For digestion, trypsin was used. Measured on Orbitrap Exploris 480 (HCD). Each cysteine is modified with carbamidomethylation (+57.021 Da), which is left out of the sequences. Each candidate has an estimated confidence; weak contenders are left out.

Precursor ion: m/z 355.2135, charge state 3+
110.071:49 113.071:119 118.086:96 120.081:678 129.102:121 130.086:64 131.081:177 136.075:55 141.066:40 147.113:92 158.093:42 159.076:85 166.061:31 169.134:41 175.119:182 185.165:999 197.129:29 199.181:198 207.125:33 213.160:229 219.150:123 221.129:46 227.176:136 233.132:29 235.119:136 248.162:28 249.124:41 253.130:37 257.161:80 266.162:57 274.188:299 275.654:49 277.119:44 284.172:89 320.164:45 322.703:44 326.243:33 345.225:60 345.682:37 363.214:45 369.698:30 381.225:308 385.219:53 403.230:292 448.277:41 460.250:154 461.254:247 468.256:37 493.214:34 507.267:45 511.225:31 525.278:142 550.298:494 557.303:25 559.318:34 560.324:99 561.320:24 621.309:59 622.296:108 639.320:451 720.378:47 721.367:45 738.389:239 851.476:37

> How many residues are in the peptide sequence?
10 residues.

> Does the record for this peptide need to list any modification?
None to report.

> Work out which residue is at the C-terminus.
The residue is lysine (K).

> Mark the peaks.
147.113 y1 +K, 284.172 y2 +H, 381.225 y3 +P, 468.256 y4 +S, 525.278 y5 +G, 639.320 y6 +N, 320.164 y6^2, 738.389 y7 +V, 369.698 y7^2, 851.476 y8 +L, 213.160 b2 +VI, 326.243 b3 +L, 129.102 y1-H2O, 130.086 y1-NH3, 266.162 y2-H2O, 363.214 y3-H2O, 507.267 y5-H2O, 621.309 y6-H2O, 622.296 y6-NH3, 720.378 y7-H2O, 721.367 y7-NH3, 185.165 a2, 110.071 H immonium

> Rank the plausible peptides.
VILVNGSPHK (almost certain, 99%)